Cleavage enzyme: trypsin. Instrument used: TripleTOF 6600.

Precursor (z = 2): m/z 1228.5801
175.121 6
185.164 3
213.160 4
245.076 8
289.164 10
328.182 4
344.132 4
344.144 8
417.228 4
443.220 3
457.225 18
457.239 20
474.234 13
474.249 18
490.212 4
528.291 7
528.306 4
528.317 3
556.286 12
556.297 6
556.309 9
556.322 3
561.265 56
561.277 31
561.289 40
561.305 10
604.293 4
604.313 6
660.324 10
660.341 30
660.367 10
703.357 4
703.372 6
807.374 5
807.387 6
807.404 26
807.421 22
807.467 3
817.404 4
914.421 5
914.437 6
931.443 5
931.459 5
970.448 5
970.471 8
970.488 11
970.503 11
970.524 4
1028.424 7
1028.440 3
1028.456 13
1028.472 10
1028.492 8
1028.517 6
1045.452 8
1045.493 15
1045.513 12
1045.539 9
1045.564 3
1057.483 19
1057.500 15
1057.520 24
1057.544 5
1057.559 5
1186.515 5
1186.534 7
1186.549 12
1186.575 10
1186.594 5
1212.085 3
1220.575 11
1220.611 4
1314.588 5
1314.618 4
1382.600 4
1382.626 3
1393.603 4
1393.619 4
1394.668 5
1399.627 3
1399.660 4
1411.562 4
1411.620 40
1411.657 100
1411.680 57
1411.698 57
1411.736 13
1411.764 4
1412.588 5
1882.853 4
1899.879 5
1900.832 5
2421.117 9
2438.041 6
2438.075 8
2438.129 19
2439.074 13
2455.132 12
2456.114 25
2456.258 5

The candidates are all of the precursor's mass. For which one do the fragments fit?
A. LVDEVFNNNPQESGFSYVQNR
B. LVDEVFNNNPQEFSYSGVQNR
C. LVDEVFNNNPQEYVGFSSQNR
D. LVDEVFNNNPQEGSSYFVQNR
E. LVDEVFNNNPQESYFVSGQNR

E fits best. The b and y ion matches total 18 for A, 18 for B, 17 for C, 17 for D and 22 for E.

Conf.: 99%
Peak annotations: 1411.657 is y12; 561.277 is y5; 660.341 is y6; 807.404 is y7; 457.225 is b4; 474.249 is y4; 1045.493 is b9; 1057.500 is y9; 1186.549 is y10; 1028.472 is b9-NH3; 289.164 is y2; 970.471 is y8; 344.144 is internal-VDE; 703.372 is b6; 175.121 is y1; 556.297 is b5; 1900.832 is y16; 931.459 is b8; 914.421 is b8-NH3; 1399.660 is b12; 528.306 is a5; 328.182 is b3; 213.160 is b2; 1314.618 is y11; 417.228 is y3; 1882.853 is y16-H2O; 817.404 is b7; 185.164 is a2; 1382.626 is b12-NH3